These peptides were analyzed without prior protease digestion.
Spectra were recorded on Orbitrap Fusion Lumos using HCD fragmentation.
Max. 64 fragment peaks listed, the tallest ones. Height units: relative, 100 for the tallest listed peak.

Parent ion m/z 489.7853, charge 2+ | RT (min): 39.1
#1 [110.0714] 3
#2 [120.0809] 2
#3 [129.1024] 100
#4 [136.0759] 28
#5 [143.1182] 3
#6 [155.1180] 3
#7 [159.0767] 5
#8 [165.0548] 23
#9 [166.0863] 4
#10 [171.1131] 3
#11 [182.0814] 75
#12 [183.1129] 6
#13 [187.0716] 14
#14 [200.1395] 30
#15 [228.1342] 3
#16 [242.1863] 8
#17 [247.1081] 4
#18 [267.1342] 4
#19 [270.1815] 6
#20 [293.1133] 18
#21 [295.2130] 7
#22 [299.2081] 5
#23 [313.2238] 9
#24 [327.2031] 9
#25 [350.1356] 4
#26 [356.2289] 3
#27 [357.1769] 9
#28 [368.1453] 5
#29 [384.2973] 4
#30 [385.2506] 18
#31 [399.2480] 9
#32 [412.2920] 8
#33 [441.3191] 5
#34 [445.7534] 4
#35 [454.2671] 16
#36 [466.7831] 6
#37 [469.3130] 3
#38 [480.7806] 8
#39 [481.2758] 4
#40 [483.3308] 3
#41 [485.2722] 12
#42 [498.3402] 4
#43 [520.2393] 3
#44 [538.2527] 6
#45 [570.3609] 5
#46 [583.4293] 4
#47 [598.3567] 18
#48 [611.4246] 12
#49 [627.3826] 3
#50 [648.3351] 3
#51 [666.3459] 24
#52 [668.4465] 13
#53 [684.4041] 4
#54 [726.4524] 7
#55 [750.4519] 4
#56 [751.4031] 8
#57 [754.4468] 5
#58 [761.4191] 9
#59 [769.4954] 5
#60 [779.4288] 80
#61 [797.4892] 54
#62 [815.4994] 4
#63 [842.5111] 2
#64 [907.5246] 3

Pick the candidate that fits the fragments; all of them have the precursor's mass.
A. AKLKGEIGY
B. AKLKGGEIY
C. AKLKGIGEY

AKLKGIGEY, choice C. In terms of matched b and y ions, the counts are 13 for A, 13 for B and 15 for C.

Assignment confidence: very strong, 99%
Peak assignments: y1 +Y = 182.0814 | y3 +GE = 368.1453 | y5 +GI = 538.2527 | y6 +K = 666.3459 | y7 +L = 779.4288 | y8 +K = 907.5246 | y8 2+ = 454.2671 | b2 +AK = 200.1395 | b3 +L = 313.2238 | b4 +K = 441.3191 | b5 +G = 498.3402 | b6 +I = 611.4246 | b7 +G = 668.4465 | b8 +E = 797.4892 | b8 2+ = 399.2480 | y2-H2O = 293.1133 | y3-H2O = 350.1356 | y5-H2O = 520.2393 | y6-H2O = 648.3351 | y7-H2O = 761.4191 | y8-NH3 2+ = 445.7534 | b2-NH3 = 183.1129 | b3-H2O = 295.2130 | a6 = 583.4293 | a8 = 769.4954 | precursor-H2O 2+ = 480.7806 | precursor-NH3 2+ = 481.2758 | int(GI-CO) = 143.1182 | int(GE-CO) = 159.0767 | int(GI) = 171.1131 | int(GE) = 187.0716 | int(GIG) = 228.1342 | int(KL) = 242.1863 | int(LKG) = 299.2081 | int(KGIG) = 356.2289 | int(GIGE) = 357.1769 | int(LKGI) = 412.2920 | imm Y = 136.0759